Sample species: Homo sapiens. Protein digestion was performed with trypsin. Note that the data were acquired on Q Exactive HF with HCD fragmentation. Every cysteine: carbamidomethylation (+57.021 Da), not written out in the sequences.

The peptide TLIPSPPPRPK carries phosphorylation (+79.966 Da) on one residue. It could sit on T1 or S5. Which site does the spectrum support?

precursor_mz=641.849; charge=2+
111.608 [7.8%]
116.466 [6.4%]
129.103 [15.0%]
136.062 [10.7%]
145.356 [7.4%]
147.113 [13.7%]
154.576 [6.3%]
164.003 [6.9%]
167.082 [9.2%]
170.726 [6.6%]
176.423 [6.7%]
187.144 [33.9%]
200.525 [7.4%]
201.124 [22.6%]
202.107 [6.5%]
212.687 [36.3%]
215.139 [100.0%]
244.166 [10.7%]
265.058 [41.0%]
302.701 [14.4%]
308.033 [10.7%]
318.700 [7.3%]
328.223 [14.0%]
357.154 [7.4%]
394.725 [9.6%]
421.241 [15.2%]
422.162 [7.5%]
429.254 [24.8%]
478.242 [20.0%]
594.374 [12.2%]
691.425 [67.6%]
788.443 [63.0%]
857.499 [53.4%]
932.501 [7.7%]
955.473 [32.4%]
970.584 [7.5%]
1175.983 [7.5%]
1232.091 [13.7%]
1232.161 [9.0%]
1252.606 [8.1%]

Compatible with b_2 at 215.139, y_8(2+) at 478.242 and y_8 at 955.473: S5. Not compatible: T1. The peptide is TLIPS(ph)PPPRPK, with the modification on S5.

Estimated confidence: 0.99
Fragment annotation: 215.139: b_2, 691.425: y_6, 857.499: y_8-H3PO4, 265.058: internal PS(ph), 187.144: a_2, 955.473: y_8, 429.254: y_8-H3PO4(2+), 478.242: y_8(2+), 129.103: y_1-H2O, 328.223: b_3, 147.113: y_1, 594.374: y_5, 244.166: y_2, 970.584: y_9-H3PO4